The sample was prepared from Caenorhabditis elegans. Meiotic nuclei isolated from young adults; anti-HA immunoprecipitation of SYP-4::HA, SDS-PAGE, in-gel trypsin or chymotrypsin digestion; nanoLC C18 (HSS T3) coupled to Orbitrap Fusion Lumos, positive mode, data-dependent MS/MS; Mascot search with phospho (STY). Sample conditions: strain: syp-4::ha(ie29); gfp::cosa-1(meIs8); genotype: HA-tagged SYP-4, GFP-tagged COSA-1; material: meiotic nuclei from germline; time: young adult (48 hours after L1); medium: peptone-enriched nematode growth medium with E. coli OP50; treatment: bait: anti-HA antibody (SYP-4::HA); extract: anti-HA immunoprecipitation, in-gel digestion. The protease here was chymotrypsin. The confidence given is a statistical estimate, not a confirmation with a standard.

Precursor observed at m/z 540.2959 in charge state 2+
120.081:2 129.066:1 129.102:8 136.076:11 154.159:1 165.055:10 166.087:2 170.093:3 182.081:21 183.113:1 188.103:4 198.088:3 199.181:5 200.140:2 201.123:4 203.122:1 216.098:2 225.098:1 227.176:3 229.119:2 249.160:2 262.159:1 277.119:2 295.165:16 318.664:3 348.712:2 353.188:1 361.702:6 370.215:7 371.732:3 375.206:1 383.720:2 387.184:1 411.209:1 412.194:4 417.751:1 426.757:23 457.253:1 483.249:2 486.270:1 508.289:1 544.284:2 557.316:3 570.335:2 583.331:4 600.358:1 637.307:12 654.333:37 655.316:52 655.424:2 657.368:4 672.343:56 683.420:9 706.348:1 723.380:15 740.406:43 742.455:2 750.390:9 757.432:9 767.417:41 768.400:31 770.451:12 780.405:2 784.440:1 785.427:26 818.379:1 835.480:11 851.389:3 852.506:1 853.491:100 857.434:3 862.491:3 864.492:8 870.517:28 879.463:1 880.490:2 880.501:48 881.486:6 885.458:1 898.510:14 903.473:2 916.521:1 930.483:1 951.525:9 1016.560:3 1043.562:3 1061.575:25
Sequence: QSGRKDILY
Confidence: firm, 99%
PTMs: none
Cleavages seen: 6 of 8
Precursor neutral mass: 1078.577 Da
Specificity: one end was not made by the enzyme
Peak annotations: 182.081 y1, 295.165 y2, 864.492 y7, 951.525 y8, 216.098 b2, 557.316 b5, 672.343 b6, 785.427 b7, 898.510 b8, 198.088 b2-H2O, 411.209 b4-H2O, 412.194 b4-NH3, 654.333 b6-H2O, 655.316 b6-NH3, 767.417 b7-H2O, 768.400 b7-NH3, 880.501 b8-H2O, 881.486 b8-NH3, 188.103 a2, 757.432 a7, 870.517 a8, 199.181 internal-IL-CO, 201.123 internal-DI-CO, 227.176 internal-IL, 229.119 internal-DI, 457.253 internal-GRKD, 136.076 Imm-Y